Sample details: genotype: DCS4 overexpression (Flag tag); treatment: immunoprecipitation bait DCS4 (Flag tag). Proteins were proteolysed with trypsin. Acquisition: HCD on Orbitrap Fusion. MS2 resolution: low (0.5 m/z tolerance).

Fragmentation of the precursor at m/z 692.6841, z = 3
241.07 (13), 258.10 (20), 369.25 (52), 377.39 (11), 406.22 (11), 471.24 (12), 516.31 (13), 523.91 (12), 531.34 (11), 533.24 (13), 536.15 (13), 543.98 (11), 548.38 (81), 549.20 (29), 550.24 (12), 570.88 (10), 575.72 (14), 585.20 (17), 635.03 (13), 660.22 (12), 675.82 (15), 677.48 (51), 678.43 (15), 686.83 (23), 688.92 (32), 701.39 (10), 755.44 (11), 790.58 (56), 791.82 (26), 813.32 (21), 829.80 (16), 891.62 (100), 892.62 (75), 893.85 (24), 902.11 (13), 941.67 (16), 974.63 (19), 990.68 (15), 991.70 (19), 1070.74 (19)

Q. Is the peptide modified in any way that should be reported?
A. No, none to report.

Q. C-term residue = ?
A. R = arginine.

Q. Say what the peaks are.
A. 548.38 is y4, 677.48 is y5 +E, 790.58 is y6 +L, 891.62 is y7 +T, 990.68 is y8 +V, 660.22 is y11²⁺ +AEQ, 974.63 is y16²⁺, 258.10 is b2 +QE, 533.24 is b4 +QF, 543.98 is b9²⁺, 369.25 is b3-NH3, 516.31 is b4-NH3, 635.03 is b11-H2O²⁺, 686.83 is precursor-H2O³⁺, 549.20 is y4 13C, 678.43 is y5 13C

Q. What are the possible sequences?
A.
#1 QEQFKPAEQVTLEPFER, secure